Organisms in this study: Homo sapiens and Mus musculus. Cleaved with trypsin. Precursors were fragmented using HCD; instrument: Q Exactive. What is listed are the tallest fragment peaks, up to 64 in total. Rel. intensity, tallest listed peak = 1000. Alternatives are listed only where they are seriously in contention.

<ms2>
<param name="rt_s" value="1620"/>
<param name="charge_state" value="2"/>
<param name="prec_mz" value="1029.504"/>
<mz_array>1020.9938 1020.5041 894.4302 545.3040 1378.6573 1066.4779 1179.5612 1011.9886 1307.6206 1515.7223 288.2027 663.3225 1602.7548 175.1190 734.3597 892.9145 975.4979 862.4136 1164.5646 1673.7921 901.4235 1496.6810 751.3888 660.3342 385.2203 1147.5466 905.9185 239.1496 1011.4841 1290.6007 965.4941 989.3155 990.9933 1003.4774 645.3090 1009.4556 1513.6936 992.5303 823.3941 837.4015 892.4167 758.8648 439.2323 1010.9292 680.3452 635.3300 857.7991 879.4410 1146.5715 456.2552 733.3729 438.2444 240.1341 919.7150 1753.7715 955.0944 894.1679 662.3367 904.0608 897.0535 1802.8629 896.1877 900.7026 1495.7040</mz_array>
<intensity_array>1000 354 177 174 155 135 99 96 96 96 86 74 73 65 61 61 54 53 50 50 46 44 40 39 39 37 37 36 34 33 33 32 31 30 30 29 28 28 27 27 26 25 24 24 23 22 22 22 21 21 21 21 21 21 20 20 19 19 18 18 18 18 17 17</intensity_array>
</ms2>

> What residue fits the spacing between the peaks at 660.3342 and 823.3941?
Between the peaks lies a gap of 163.0599, matching tyrosine (Y), for which the residue mass is 163.0633.

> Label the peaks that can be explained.
175.12 y1, 239.15 b2-H2O, 240.13 b2-NH3, 288.20 y2, 385.22 b3, 438.24 b4-H2O, 439.23 b4-NH3, 456.26 b4, 545.30 y4, 645.31 y11-H2O^2, 660.33 y5, 662.34 b6-H2O, 663.32 b6-NH3, 680.35 b6, 733.37 b7-H2O, 734.36 b7-NH3, 751.39 b7, 823.39 y6, 837.40 y15^2, 862.41 b8-NH3, 879.44 b8, 892.42 y16-H2O^2, 892.91 y16-NH3^2, 894.43 y7, 901.42 y16^2, 975.50 b9-NH3, 992.53 b9, 1009.46 y8, 1020.50 p-H2O^2, 1020.99 p-NH3^2, 1066.48 y9, 1146.57 b11-H2O, 1147.55 b11-NH3, 1164.56 b11, 1179.56 y10, 1290.60 y11-NH3, 1307.62 y11, 1378.66 y12, 1495.70 b14-H2O, 1496.68 b14-NH3, 1513.69 b14, 1515.72 y13, 1602.75 y14, 1673.79 y15, 1753.77 b16-NH3

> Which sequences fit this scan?
QKQASHAQLGDAYDQEIR
Confidence: 99%
Not ruled out: none in contention

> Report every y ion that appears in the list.
y1, y2, y4, y5, y6, y7, y8, y9, y10, y11, y12, y13, y14, y15 and y16.

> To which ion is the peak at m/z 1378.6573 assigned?
The identity of the m/z 1378.6573 peak is y12: the last 12 residues (AQLGDAYDQEIR), charge 1+.

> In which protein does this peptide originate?
Neurofilament medium polypeptide (NEFM, P07197, Homo sapiens), residues 138 to 155 (not unique: other genes encoding it, 1).